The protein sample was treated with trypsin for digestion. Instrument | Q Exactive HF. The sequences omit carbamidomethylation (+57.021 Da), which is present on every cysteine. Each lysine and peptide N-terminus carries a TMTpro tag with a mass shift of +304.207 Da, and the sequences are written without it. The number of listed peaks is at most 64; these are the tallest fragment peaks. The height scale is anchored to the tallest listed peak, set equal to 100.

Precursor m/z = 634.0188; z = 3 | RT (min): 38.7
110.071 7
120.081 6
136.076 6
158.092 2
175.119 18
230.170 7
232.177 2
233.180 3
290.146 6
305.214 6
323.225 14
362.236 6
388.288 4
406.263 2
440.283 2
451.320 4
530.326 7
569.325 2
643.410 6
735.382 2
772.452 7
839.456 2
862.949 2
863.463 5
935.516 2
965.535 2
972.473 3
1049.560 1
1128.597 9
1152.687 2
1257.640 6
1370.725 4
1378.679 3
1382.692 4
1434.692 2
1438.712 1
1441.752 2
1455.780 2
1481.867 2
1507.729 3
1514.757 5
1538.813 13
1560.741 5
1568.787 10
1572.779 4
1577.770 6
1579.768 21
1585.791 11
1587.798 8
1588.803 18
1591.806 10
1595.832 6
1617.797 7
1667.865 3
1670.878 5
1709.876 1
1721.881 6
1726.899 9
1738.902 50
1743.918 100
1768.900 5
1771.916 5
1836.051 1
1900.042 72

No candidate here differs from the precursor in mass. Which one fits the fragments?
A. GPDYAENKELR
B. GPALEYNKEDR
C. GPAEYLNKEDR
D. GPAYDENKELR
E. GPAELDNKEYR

B, sequence GPALEYNKEDR.

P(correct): 99%
Explained peaks: precursor = 1900.04, y1 = 175.12, y10 = 1538.81, y6 = 1128.60, b5 = 772.45, b3 = 530.33, immonium Y = 136.08, cleaved tag = 305.21, y2 = 290.15, b1 = 362.24, b4 = 643.41, y7 = 1257.64, b10^2 = 863.46, y8 = 1370.73, y5 = 965.54, y9 = 1441.75, y1-NH3 = 158.09, b6 = 935.52, b8 = 1481.87, b7 = 1049.56